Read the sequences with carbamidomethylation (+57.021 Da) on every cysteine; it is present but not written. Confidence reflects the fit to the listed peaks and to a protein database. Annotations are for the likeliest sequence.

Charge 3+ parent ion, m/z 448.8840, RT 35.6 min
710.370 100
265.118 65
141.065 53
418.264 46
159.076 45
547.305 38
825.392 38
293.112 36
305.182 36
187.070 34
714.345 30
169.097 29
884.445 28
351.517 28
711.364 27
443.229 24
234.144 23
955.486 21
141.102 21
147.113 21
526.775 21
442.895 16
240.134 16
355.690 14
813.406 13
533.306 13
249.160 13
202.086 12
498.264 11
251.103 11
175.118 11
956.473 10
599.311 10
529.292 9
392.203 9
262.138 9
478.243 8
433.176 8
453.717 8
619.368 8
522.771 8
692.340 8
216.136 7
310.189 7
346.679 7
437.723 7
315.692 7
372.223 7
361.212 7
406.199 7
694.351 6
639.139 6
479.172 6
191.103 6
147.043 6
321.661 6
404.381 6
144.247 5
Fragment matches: {"147.113": "y1", "262.138": "y2", "361.212": "y3", "498.264": "y4", "714.345": "y6", "813.406": "y7", "884.445": "y8", "955.486": "y9", "478.243": "y9++", "526.775": "y10++", "351.517": "y10+++", "293.112": "b2", "265.118": "a2", "240.134": "internal PAA"}
Putative IDs:
- YEPAAVSEHVDK (0.99)
Mods: none | Formula: C59H89N15O21 | Calculated mass: 1343.6357 Da | Error: -4.1 ppm | Explained intensity: 29% | Residues the ladder does not order: Y1-E2, S7-E8
Looks chimeric with: ADYEIASK/2 at m/z 448.72, with b2 187.070, y2 234.144, y3 305.182, y4 418.264, y5 547.305, y6 710.370, y7 825.392

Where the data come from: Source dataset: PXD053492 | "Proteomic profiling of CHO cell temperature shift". Sample source (organism): Cricetulus griseus. Sample details: strain: CHO-K1 (monoclonal antibody producing); material: cells; medium: SFM-II; treatment: temperature shift to 31 °C. Enzymatic digestion was performed using trypsin. For these measurements the instrument was Orbitrap Eclipse and fragmentation was done by HCD.